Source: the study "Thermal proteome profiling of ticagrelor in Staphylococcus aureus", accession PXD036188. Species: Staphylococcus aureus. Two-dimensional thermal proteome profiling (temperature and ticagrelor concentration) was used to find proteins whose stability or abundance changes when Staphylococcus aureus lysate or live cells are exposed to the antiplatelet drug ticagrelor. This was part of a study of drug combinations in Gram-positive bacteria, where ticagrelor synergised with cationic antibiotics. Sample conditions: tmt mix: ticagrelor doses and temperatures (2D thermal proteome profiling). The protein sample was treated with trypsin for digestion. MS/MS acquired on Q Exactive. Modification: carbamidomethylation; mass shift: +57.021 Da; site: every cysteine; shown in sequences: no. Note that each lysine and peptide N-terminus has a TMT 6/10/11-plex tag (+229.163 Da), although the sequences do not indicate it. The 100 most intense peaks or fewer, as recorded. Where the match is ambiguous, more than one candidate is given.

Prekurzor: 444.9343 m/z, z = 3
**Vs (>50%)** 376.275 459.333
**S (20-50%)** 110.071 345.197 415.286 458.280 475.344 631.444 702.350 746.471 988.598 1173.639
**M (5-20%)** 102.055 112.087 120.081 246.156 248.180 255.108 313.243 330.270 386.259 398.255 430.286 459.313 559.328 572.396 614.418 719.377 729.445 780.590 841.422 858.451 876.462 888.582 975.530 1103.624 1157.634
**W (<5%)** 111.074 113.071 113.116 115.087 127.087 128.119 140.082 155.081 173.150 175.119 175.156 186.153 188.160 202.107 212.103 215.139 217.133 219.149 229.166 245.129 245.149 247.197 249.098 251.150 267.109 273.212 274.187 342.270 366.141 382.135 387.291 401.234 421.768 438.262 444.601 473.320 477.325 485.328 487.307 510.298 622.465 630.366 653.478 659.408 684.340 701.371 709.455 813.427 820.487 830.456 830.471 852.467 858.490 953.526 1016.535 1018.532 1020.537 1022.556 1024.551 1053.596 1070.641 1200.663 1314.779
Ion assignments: [(376.275, "y1"), (475.344, "y2"), (631.444, "y3"), (746.471, "y4"), (438.262, "y5²⁺"), (988.598, "y6"), (345.197, "b1"), (458.280, "b2"), (702.350, "b4"), (858.451, "b5"), (614.418, "y3-NH3"), (729.445, "y4-NH3"), (858.490, "y5-NH3"), (684.340, "b4-H2O"), (841.422, "b5-NH3"), (430.286, "a2"), (559.328, "a3"), (830.456, "a5"), (102.055, "imm. E"), (112.087, "imm. R-NH3")]
Potential peptides:
1. DLEDRVK (99%)
Mods: only the fixed ones; Monoisotopic mass: 1331.7815 Da; Share of listed intensity explained: 39%; Precursor neutral mass: 1331.781 Da